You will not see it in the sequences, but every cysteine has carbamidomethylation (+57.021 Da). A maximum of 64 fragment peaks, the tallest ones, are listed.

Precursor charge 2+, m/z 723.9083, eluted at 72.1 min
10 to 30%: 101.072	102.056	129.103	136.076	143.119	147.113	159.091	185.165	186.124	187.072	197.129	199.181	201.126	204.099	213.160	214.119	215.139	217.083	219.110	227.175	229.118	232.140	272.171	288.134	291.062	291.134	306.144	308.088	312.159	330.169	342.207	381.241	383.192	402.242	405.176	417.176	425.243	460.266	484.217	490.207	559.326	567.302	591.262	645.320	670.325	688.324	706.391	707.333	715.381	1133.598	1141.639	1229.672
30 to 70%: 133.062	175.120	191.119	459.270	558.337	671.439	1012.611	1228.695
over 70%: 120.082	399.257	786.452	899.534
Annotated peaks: 175.120 (y1), 232.140 (y2), 402.242 (y4), 459.270 (y5), 558.337 (y6), 786.452 (y8), 899.534 (y9), 1012.611 (y10), 1141.639 (y11), 1228.695 (y12), 219.110 (b2), 306.144 (b3), 288.134 (b3-H2O), 417.176 (b4-H2O), 191.119 (a2), 715.381 (p-NH3^2+), 185.165 (int. LV-CO), 199.181 (int. LL-CO), 201.126 (int. LD-CO), 213.160 (int. LV), 214.119 (int. VGG), 217.083 (int. SE), 227.175 (int. LL), 229.118 (int. LD), 330.169 (int. SEL), 102.056 (Imm-E), 120.082 (Imm-F)
Putative peptide: AFSELLDLVGGLGR (confident)
Elemental formula: C65H107N17O20 | Calculated monoisotopic mass: 1445.7878 Da | Error: +9.8 ppm | Cleavages seen: 10 of 13 | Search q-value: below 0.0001 | Protein: Solute carrier family 22 member 12 (SLC22A12, Q96S37) | Position in protein: 2-15 | Protein's organism: Homo sapiens | Order not shown by the fragments: A1-F2, D7-L8, G11-L12

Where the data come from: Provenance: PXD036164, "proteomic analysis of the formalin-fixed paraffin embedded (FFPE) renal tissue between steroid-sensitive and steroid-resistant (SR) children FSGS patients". Sample organism: Homo sapiens. The sample: material: kidney biopsy, formalin-fixed paraffin-embedded; clinical group: focal segmental glomerulosclerosis (children). Proteins were subjected to digestion with trypsin. Fragment spectra were generated by HCD and measured on Q Exactive HF.